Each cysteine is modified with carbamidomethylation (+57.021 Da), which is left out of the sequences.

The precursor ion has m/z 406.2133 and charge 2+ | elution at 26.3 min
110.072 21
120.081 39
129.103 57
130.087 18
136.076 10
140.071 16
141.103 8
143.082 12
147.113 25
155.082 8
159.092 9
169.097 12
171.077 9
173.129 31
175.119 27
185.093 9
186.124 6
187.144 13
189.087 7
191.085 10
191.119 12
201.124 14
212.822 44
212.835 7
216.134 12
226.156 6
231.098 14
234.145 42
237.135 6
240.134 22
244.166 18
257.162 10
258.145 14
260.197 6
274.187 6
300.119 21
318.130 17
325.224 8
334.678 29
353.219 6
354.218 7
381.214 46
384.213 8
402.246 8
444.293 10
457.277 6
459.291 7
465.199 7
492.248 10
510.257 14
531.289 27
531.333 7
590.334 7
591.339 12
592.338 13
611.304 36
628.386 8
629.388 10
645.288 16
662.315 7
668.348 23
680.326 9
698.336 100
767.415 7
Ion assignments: 120.081 is imm. F; 129.103 is y1-H2O+; 130.087 is y1-NH3+; 147.113 is y1+; 173.129 is a2+; 201.124 is b2+; 216.134 is y2-H2O+; 234.145 is y2+; 300.119 is internal STE-H2O; 318.130 is internal STE; 381.214 is y3+; 465.199 is internal STEF; 492.248 is y4-H2O+; 510.257 is y4+; 611.304 is y5+; 680.326 is y6-H2O+; 698.336 is y6+
Peptide call: ISTEFSK
Probability: 99%
Modifications: none | Theoretical neutral mass: 810.4123 Da | Mass error: -0.4 ppm | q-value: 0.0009 | Measured neutral mass: 810.412 Da | Order not fixed by the main ion series: none

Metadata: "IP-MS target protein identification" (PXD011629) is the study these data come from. Sample conditions: material: SDS-PAGE gel band of immunoprecipitate; treatment: immunoprecipitation with monoclonal antibody; extract: antibody pull-down, in-gel digest. The sample was digested using trypsin. How were the ions fragmented? By HCD.